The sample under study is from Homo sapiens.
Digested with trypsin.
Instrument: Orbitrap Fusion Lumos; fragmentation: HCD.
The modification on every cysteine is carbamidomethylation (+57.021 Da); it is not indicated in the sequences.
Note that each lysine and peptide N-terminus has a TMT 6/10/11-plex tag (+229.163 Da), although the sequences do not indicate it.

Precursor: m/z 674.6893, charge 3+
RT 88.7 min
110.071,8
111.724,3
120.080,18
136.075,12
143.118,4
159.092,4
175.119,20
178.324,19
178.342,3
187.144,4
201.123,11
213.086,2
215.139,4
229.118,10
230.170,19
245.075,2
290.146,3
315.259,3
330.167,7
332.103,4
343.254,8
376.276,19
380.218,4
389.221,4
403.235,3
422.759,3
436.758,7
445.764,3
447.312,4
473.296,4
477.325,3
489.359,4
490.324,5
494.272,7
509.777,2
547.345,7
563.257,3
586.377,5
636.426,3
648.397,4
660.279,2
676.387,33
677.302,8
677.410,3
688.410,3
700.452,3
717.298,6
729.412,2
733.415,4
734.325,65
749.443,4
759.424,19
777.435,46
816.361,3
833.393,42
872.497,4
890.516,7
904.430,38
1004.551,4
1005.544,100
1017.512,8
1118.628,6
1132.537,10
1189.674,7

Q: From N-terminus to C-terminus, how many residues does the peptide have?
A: The peptide is 16 residues long.

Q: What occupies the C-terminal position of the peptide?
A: Arginine, symbol R.

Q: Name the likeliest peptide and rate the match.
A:
1. IFGETIDIAVGNCLDR (99%)

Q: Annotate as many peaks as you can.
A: {"immonium F": 120.08, "y1+": 175.12, "TI-CO internal": 187.14, "ID-CO internal": 201.12, "TI internal": 215.14, "ID internal": 229.12, "intact tag": 230.17, "y2+": 290.15, "a1+": 315.26, "TID internal": 330.17, "GNC internal": 332.10, "b1+": 343.25, "b2+": 490.32, "b3+": 547.35, "y4+": 563.26, "y5-NH3+": 660.28, "b4+": 676.39, "y5+": 677.30, "y6-NH3+": 717.30, "y6+": 734.33, "a5+": 749.44, "b5-H2O+": 759.42, "b5+": 777.44, "y7-NH3+": 816.36, "y7+": 833.39, "b6+": 890.52, "y8+": 904.43, "b7+": 1005.54, "y9+": 1017.51, "b8+": 1118.63, "y10+": 1132.54, "b9+": 1189.67}

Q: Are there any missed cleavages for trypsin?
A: None were missed.

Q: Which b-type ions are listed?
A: b1, b2, b3, b4, b5, b6, b7, b8 and b9.

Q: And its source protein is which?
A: tRNA N6-adenosine threonylcarbamoyltransferase (OSGEP, Q9NPF4), residues 148 to 163.